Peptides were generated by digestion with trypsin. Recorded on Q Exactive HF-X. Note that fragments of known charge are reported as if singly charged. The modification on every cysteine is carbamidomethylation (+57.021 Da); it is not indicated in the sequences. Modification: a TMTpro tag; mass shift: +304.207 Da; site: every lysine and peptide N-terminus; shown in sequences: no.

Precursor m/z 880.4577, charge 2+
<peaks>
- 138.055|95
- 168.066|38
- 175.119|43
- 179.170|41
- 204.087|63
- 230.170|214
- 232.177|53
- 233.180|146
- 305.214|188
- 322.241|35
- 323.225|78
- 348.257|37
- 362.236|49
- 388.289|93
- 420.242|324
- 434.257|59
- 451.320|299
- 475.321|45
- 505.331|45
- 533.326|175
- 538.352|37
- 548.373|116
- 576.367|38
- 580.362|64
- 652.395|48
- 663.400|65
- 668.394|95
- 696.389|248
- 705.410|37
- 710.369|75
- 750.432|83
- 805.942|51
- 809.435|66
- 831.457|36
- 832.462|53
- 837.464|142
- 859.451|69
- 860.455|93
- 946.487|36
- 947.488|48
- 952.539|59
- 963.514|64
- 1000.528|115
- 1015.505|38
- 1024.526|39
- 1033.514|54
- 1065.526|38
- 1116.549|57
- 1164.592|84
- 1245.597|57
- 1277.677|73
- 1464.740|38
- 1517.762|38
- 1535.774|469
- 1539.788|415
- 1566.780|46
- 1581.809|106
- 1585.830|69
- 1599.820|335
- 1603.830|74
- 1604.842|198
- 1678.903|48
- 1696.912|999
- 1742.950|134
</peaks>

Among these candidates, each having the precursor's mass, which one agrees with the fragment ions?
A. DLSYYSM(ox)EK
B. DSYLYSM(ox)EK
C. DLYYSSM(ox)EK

C fits best. Looking at matched b and y ions, we get 6 for A, 5 for B and 8 for C.

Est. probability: 99%
Assignments: y1 at 451.320, y2 at 580.362, b1 at 420.242, b2 at 533.326, b3 at 696.389, b4 at 859.451, b5 at 946.487, b6 at 1033.514, y3-CH4SO at 663.400, y3-NH3 at 710.369, y4-CH4SO at 750.432, y5-CH4SO at 837.464, y6-CH4SO at 1000.528, b6-H2O at 1015.505, b7-CH4SO at 1116.549, b8-CH4SO at 1245.597, a2 at 505.331, a3 at 668.394, a4 at 831.457, whole tag at 305.214